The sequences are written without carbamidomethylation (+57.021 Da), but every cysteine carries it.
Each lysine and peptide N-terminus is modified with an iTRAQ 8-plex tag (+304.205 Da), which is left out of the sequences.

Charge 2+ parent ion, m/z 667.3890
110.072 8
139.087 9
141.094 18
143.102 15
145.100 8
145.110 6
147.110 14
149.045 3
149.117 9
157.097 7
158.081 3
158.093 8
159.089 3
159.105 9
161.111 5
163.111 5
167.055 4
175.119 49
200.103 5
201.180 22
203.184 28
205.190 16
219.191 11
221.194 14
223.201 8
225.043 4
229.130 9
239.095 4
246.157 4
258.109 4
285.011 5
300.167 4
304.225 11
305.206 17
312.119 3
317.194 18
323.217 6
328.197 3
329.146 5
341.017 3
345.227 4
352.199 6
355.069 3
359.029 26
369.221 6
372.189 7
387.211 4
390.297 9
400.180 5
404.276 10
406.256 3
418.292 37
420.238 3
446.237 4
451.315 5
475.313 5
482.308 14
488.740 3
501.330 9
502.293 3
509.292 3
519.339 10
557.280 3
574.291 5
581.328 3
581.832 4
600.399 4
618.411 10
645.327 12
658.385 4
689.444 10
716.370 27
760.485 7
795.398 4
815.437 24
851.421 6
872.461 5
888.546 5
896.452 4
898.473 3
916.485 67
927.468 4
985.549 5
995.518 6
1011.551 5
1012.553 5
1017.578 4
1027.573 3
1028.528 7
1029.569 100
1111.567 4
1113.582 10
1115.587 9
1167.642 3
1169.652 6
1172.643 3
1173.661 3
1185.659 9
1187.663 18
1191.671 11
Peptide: LTVAAQEAAR
ID confidence: 0.99
Modified residues: only the fixed ones; Calculated mass: 1332.7668 Da; Error: -2.5 ppm; Intensity explained: 36%; Bond coverage: 9 of 9; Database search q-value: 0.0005; Neutral mass: 1332.763 Da; Residues whose order the peaks leave open: none
Matched peaks:
916.485 → y9
175.119 → y1
418.292 → b1
716.370 → y7
815.437 → y8
317.194 → y3
645.327 → y6
519.339 → b2
689.444 → b4
618.411 → b3
390.297 → a1
501.330 → b2-H2O
229.130 → y2-NH3
158.093 → y1-NH3
760.485 → b5
574.291 → y5
400.180 → internal-AAQE
329.146 → internal-AQE
888.546 → b6
246.157 → y2
446.237 → y4
658.385 → precursor-H2O^2+
300.167 → y3-NH3
1017.578 → b7
600.399 → b3-H2O
898.473 → y9-H2O

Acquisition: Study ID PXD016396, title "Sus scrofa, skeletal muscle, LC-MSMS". Organism of origin: Sus scrofa domesticus. The sample: run type: fraction series; strain: Duroc x Landrace x Large White crossbred; material: longissimus dorsi skeletal muscle; multiplexed diets: control (1.31% lysine), lysine deficiency (0.83% lysine), lysine rescue, pooled reference; fraction: 14. Proteins were subjected to digestion with trypsin. The measurements used Orbitrap Fusion as the mass spectrometer and HCD for fragmentation.